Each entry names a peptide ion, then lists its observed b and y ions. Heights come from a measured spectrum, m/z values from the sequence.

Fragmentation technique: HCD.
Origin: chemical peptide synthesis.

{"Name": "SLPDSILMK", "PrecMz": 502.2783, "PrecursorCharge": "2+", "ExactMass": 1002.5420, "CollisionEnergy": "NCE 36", "x": [147.113, 201.123, 278.153, 391.237, 402.220, 413.203, 504.321, 591.353, 706.380, 803.433], "i": [100.0, 35.0, 39.0, 33.0, 63.0, 40.0, 12.0, 51.0, 72.0, 69.0], "label": ["y1", "b2", "y2", "y3", "y7^2", "b4", "y4", "y5", "y6", "y7"]}

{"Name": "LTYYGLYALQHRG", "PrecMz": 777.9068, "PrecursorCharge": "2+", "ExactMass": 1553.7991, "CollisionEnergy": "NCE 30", "x": [215.139, 232.140, 369.199, 378.202, 422.725, 479.267, 497.258, 507.778, 589.309, 598.287, 610.342, 670.841, 681.379, 711.371, 721.365, 844.442, 957.526, 1014.548, 1177.611, 1340.675, 1441.722], "i": [21.0, 9.0, 19.0, 12.0, 5.0, 3.0, 28.0, 19.0, 28.0, 7.0, 23.0, 36.0, 48.0, 4.0, 15.0, 80.0, 25.0, 100.0, 52.0, 22.0, 3.0], "label": ["b2", "y2", "y3", "b3", "y7^2", "y8^2", "y4", "y9^2", "y10^2", "b5", "y5", "y11^2", "y6", "b6", "y12^2", "y7", "y8", "y9", "y10", "y11", "y12"]}

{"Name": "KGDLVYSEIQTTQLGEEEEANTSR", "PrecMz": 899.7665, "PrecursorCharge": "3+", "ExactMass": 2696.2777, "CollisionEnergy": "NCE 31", "x": [175.119, 262.151, 301.151, 363.199, 414.235, 446.724, 477.242, 503.266, 513.303, 548.279, 567.295, 617.819, 668.343, 676.366, 677.321, 763.398, 806.364, 892.441, 935.406, 1005.525, 1064.449, 1121.471, 1133.584, 1234.555, 1335.679, 1362.613], "i": [14.1, 9.4, 5.9, 10.6, 5.9, 2.4, 18.8, 2.4, 21.2, 28.2, 4.7, 5.9, 3.5, 15.3, 23.5, 8.2, 32.9, 44.7, 32.9, 35.3, 20.0, 100.0, 22.4, 34.1, 3.5, 8.2], "label": ["y1", "y2", "b3", "y3", "b4", "b8^2", "y4", "b9^2", "b5", "y5", "b10^2", "b11^2", "b12^2", "b6", "y6", "b7", "y7", "b8", "y8", "b9", "y9", "y10", "b10", "y11", "b12", "y12"]}

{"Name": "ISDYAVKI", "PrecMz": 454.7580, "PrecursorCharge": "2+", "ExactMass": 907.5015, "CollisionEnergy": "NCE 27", "x": [132.102, 201.123, 260.197, 316.150, 359.265, 398.216, 430.302, 550.251, 593.366, 649.319, 708.393, 777.414, 795.425], "i": [6.0, 25.0, 38.0, 7.0, 11.0, 1.0, 10.0, 4.0, 17.0, 2.0, 41.0, 8.0, 100.0], "label": ["y1", "b2", "y2", "b3", "y3", "y7^2", "y4", "b5", "y5", "b6", "y6", "b7", "y7"]}

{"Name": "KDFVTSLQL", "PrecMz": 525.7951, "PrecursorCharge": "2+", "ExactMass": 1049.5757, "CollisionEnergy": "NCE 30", "x": [132.102, 244.129, 260.160, 373.245, 391.198, 396.219, 490.266, 561.324, 591.314, 678.346, 791.430, 919.488], "i": [61.0, 20.0, 36.0, 6.0, 11.0, 3.0, 34.0, 4.0, 21.0, 100.0, 86.0, 44.0], "label": ["y1", "b2", "y2", "y3", "b3", "b7^2", "b4", "y5", "b5", "b6", "b7", "b8"]}

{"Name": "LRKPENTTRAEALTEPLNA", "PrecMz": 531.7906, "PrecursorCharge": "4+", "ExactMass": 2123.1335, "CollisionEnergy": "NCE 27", "x": [204.098, 270.192, 414.235, 456.585, 494.279, 527.962, 570.976, 603.327, 641.022, 648.855, 684.373, 740.915, 791.439, 855.960], "i": [30.0, 1.0, 3.0, 2.0, 11.0, 26.0, 100.0, 24.0, 1.0, 1.0, 5.0, 21.0, 15.0, 70.0], "label": ["y2", "b2", "y4", "b12^3", "b13^3", "b14^3", "b15^3", "b16^3", "b17^3", "b11^2", "b12^2", "b13^2", "b14^2", "b15^2"]}